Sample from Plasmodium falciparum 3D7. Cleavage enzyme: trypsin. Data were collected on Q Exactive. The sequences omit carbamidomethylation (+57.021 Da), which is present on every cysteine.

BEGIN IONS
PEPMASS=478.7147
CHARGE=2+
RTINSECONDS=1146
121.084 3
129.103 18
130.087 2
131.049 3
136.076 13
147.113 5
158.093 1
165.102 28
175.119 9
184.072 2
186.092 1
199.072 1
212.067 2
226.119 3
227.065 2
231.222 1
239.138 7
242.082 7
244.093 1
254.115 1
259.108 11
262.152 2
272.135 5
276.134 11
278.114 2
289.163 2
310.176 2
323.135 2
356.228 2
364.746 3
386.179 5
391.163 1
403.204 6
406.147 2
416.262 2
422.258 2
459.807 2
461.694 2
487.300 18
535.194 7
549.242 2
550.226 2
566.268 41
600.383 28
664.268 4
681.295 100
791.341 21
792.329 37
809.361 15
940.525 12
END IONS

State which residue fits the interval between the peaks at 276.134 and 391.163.
The interval measures 115.029 and matches aspartate (D), residue mass 115.027.

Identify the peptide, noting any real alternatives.
1) FQDYNNR, 99%

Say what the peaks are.
y1 (175.119), y2 (289.163), y3 (403.204), y4 (566.268), y5 (681.295), y6 (809.361), b2 (276.134), b3 (391.163), y1-NH3 (158.093), y2-NH3 (272.135), y3-NH3 (386.179), y4-NH3 (549.242), y5-NH3 (664.268), y6-H2O (791.341), y6-NH3 (792.329), b2-NH3 (259.108), QD internal (244.093), YN internal (278.114), immonium Y (136.076)

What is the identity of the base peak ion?
m/z 681.295, ion y5, the last 5 residues (DYNNR), charge 1+.

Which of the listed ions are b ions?
b2 and b3.

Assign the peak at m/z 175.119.
The signal at m/z 175.119 corresponds to y1, namely the last residue (R), charge 1+.